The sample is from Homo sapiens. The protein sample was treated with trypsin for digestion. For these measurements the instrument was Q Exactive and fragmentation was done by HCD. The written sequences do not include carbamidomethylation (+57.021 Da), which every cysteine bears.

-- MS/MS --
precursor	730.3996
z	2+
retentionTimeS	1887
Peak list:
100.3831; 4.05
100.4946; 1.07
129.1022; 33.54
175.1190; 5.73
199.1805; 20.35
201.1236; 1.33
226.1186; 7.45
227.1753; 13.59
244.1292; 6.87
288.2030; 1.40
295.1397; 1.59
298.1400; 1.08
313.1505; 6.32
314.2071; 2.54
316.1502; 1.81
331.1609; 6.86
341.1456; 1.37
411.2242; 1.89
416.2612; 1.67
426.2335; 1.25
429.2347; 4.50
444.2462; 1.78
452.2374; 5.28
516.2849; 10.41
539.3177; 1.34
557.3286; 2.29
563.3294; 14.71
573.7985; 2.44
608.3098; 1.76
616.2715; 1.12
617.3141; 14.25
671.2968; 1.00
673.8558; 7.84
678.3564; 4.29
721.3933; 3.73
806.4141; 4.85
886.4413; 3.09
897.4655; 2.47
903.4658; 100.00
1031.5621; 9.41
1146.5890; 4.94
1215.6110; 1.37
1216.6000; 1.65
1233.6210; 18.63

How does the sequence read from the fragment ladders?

Precursor m/z 730.3996, charge 2+, neutral mass 1458.785 Da.

y ladder (C-terminus first), start = water + proton (19.018):
y1 175.1190: +156.1012 = R
y2 288.2030: +113.0840 = L/I
y3 416.2612: +128.0582 = Q
y4 563.3294: +147.0682 = F
y5 678.3564: +115.0270 = D
y6 806.4141: +128.0577 = Q
y7 903.4658: +97.0517 = P
y8 1031.5621: +128.0963 = K
y9 1146.5890: +115.0269 = D
y10 1233.6210: +87.0320 = S
Remaining mass between the last y ion and MH+: 226.17 = maybe L/I + L/I

The b ladder begins at 1.007 (a proton) and is read from the N-terminus:
b2 227.1753: +226.1680 = maybe L/I + L/I
b3 314.2071: +87.0318 = S
b4 429.2347: +115.0276 = D
b5 557.3286: +128.0939 = K
b? 897.4655: +340.1369 = residues left unassigned

The steps fix (226.1680 Da)SDKPQDFQLR, where a mass stands for residues that they leave open. L = Leu or Ile.

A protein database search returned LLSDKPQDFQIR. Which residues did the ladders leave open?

226.1680 = LL (calculated 226.168)
Peptide mass: 1458.783 Da (calculated).

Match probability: 99%
Fragment annotation:
m/z 175.12: y1
m/z 288.20: y2
m/z 416.26: y3
m/z 563.33: y4
m/z 678.36: y5
m/z 806.41: y6
m/z 903.47: y7
m/z 452.24: y7++
m/z 1031.56: y8
m/z 516.28: y8++
m/z 1146.59: y9
m/z 573.80: y9++
m/z 1233.62: y10
m/z 617.31: y10++
m/z 673.86: y11++
m/z 227.18: b2
m/z 314.21: b3
m/z 429.23: b4
m/z 557.33: b5
m/z 897.47: b8
m/z 886.44: y7-NH3
m/z 1215.61: y10-H2O
m/z 1216.60: y10-NH3
m/z 608.31: y10-H2O++
m/z 411.22: b4-H2O
m/z 539.32: b5-H2O
m/z 199.18: a2
m/z 721.39: precursor-H2O++
m/z 201.12: internal LS
m/z 226.12: internal PQ
m/z 244.13: internal DK
m/z 298.14: internal LSD-H2O
m/z 313.15: internal SDK-H2O
m/z 316.15: internal LSD
m/z 331.16: internal SDK
m/z 341.15: internal PQD
m/z 444.25: internal LSDK
m/z 616.27: internal PQDFQ